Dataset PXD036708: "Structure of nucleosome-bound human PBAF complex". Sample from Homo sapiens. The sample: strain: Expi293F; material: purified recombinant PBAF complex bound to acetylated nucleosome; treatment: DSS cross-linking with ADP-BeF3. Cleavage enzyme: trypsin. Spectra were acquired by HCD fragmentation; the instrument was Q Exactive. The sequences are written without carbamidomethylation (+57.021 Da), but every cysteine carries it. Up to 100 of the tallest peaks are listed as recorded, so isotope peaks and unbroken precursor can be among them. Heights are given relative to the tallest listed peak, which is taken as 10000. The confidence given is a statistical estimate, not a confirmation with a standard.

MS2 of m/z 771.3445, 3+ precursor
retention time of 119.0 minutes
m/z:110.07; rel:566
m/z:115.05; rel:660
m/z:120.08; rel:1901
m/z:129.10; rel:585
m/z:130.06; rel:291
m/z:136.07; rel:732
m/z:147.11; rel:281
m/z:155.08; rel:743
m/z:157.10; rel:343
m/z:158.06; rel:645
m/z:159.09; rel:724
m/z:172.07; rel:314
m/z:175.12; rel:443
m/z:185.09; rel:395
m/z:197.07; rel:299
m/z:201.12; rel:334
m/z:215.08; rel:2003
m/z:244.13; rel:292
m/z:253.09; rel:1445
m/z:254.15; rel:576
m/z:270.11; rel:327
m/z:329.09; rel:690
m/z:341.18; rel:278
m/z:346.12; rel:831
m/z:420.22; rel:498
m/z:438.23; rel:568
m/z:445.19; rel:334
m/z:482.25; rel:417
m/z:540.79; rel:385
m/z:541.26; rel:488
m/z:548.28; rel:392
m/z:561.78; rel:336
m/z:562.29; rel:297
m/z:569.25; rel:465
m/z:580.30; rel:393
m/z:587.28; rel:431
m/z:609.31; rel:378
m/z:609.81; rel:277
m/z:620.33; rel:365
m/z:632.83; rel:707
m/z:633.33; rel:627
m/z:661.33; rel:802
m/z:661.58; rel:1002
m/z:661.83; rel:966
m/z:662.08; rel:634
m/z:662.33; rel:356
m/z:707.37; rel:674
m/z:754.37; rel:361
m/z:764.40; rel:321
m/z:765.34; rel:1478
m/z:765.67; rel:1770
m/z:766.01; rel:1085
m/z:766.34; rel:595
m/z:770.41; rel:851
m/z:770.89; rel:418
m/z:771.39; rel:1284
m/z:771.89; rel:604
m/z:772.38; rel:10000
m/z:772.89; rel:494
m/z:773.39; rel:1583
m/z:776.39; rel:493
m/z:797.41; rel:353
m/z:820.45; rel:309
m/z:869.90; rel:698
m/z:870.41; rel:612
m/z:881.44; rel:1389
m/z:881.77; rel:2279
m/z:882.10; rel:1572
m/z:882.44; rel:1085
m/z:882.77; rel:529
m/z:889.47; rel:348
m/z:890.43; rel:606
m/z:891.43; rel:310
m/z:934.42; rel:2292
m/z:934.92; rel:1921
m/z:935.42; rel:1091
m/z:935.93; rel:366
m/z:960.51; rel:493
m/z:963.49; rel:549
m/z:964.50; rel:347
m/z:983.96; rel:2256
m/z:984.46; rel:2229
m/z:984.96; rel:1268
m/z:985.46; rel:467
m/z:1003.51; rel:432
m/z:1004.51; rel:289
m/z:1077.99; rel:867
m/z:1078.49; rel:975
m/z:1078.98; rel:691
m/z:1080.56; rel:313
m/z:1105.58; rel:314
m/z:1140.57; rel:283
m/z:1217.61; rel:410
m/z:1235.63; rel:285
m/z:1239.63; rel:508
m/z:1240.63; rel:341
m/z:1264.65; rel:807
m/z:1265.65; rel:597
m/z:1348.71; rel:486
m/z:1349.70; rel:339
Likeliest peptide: [+43.0058]-NGMVEDWDSFQAILDHTYK, 0.75; alternatively none of these, 0.25
Precursor neutral mass: 2311.012 Da
What each peak is:
  147.11 y1+
  548.28 y4+
  776.39 y6+
  889.47 y7+
  960.51 y8+
  1235.63 y10+
  661.83 y11++
  869.90 y14++
  934.42 y15++
  983.96 y16++
  1077.99 y18++
  158.06 b1+
  215.08 b2+
  346.12 b3+
  445.19 b4+
  129.10 y1-H2O+
  609.31 y10-H2O++
  197.07 b2-H2O+
  329.09 b3-NH3+
  765.34 parent-H2O+++
  253.09 DH internal
  110.07 imm. H
  120.08 imm. F
  136.07 imm. Y
  159.09 imm. W
  609.81 y10-H2O++ isotope
  662.33 y11++ isotope
  765.67 parent-H2O+++ isotope
  766.01 parent-H2O+++ 2nd isotope
  766.34 parent-H2O+++ 3rd isotope
  870.41 y14++ isotope
  934.92 y15++ isotope
  935.42 y15++ 2nd isotope
  935.93 y15++ 3rd isotope
  984.46 y16++ isotope
  984.96 y16++ 2nd isotope
  985.46 y16++ 3rd isotope
  1078.49 y18++ isotope
  1078.98 y18++ 2nd isotope